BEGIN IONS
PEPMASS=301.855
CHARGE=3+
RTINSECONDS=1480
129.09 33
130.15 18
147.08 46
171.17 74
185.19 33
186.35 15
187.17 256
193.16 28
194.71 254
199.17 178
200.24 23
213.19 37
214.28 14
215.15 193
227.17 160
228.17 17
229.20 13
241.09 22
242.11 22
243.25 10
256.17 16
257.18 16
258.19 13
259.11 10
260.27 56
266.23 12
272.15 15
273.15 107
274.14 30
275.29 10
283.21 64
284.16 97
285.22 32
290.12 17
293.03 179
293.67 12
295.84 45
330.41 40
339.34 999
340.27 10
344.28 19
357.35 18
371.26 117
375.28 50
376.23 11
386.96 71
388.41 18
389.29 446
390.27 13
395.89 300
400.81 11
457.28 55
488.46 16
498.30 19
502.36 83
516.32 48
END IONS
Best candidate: LLSSDLKK - 90%
Modified residues: none
Formula: C40H74N10O13
Calculated monoisotopic mass: 902.5437 Da
Share of listed intensity explained: 46%
Bonds covered: 4 of 7
Precursor neutral mass: 902.543 Da
Marked peaks:
- 147.08: y1
- 194.71: y3++
- 199.17: a2
- 227.17: b2
- 339.34: y6++
- 371.26: y3-NH3
- 395.89: y7++
- 516.32: b5

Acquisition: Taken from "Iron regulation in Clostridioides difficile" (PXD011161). Species of origin: Clostridioides difficile 050-P50-2011. Experimental condition: material: cells (cytoplasmic proteome); genotype: wild type; treatment: high iron; dose: 15 µM iron; time: exponential growth phase; medium: Clostridium difficile minimal medium (CDMM). Enzyme used for proteolysis: trypsin. These are CID spectra acquired on LTQ Orbitrap Elite. Expect fragment mass errors of up to 0.5 m/z.